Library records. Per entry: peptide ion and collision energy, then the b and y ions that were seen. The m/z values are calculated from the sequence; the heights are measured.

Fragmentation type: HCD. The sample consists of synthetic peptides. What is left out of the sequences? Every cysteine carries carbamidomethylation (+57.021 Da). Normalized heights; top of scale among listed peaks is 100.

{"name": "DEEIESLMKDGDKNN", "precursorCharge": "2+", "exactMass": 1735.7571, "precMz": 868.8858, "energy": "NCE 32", "mz": [133.0608, 245.0768, 247.1037, 374.1194, 375.1987, 461.2084, 487.2035, 490.2256, 547.2471, 561.2664, 616.2460, 625.7877, 662.2740, 682.3297, 703.2781, 746.8510, 790.3690, 802.8591, 811.3723, 816.3622, 921.4095, 1034.4935, 1121.5255, 1190.5245, 1247.5460, 1250.5681, 1362.5730, 1363.6522], "h": [4, 68, 9, 100, 7, 2, 15, 2, 9, 2, 6, 3, 9, 5, 4, 4, 14, 7, 2, 2, 17, 7, 16, 4, 1, 12, 3, 3], "ion": ["y1", "b2", "y2", "b3", "y3", "y8++", "b4", "y4", "y5", "y10++", "b5", "y11++", "y6", "y12++", "b6", "y13++", "y7", "b14++", "y14++", "b7", "y8", "y9", "y10", "b10", "b11", "y11", "b12", "y12"]}

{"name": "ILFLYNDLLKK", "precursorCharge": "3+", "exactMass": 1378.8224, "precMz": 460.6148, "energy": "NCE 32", "mz": [147.1128, 227.1754, 251.1916, 275.2078, 308.7050, 365.7265, 374.2438, 388.2918, 447.2582, 487.3279, 501.3759, 503.8002, 577.3344, 616.4028, 633.8765, 650.3912, 730.4457, 879.4611, 893.5091, 1006.5931, 1153.6616], "h": [12, 34, 1, 23, 1, 2, 12, 16, 20, 1, 15, 27, 25, 14, 6, 1, 40, 2, 100, 34, 4], "ion": ["y1", "b2", "y4++", "y2", "y5++", "y6++", "b3", "y3", "y7++", "b4", "y4", "y8++", "y9++", "y5", "y10++", "b5", "y6", "b7", "y7", "y8", "y9"]}

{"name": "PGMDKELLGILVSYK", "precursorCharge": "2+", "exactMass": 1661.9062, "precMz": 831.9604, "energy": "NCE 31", "mz": [147.1128, 155.0815, 286.1220, 310.1761, 397.2082, 401.1489, 442.7310, 471.2417, 496.2766, 527.7837, 529.2439, 584.3257, 609.3607, 631.8896, 658.2865, 677.3760, 689.4030, 722.4447, 754.9233, 758.9077, 771.3705, 779.4662, 783.4340, 884.4546, 892.5502, 941.4761, 1005.6343, 1054.5602, 1134.6769, 1167.6442, 1262.7719, 1266.7126, 1353.7446, 1377.7988, 1508.8392, 1516.8080, 1565.8607], "h": [29, 33, 20, 43, 100, 84, 2, 5, 43, 16, 40, 11, 47, 8, 23, 6, 5, 8, 13, 2, 39, 78, 28, 51, 46, 22, 46, 37, 53, 27, 33, 29, 9, 15, 3, 5, 3], "ion": ["y1", "b2", "b3", "y2", "y3", "b4", "b8++", "b9++", "y4", "b10++", "b5", "b11++", "y5", "y11++", "b6", "b13++", "y12++", "y6", "y13++", "b14++", "b7", "y7", "y14++", "b8", "y8", "b9", "y9", "b10", "y10", "b11", "y11", "b12", "b13", "y12", "y13", "b14", "y14"]}

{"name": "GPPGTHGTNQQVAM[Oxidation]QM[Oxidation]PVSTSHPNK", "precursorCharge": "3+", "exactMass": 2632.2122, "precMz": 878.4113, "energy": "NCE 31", "mz": [147.1128, 155.0815, 252.1343, 261.1557, 358.2085, 410.2034, 474.2201, 483.7538, 495.2674, 538.2494, 547.2623, 557.2715, 582.2994, 587.7836, 604.2838, 623.3022, 683.3471, 694.8185, 696.8199, 705.3315, 730.3370, 760.8492, 770.3792, 819.3744, 869.4476, 947.4330, 966.5003, 1043.9858, 1075.4916, 1112.5153, 1113.5358, 1174.5599, 1240.0763, 1241.5942, 1245.5970, 1388.6296, 1392.6324, 1459.6669, 1520.6910], "h": [1, 15, 2, 7, 40, 5, 6, 8, 6, 14, 7, 5, 7, 9, 3, 5, 7, 5, 4, 6, 5, 7, 30, 6, 8, 12, 100, 4, 18, 3, 15, 25, 6, 7, 16, 3, 4, 4, 2], "ion": ["y1", "b2", "b3", "y2", "y3", "b5", "b10++", "y9++", "y4", "b11++", "b6", "y10++", "y5", "b12++", "b7", "b13++", "y6", "y12++", "b14++", "b8", "y13++", "b15++", "y7", "b9", "y8", "b10", "y9", "y19++", "b11", "y20++", "y10", "b12", "y23++", "y11", "b13", "y12", "b14", "y13", "b15"]}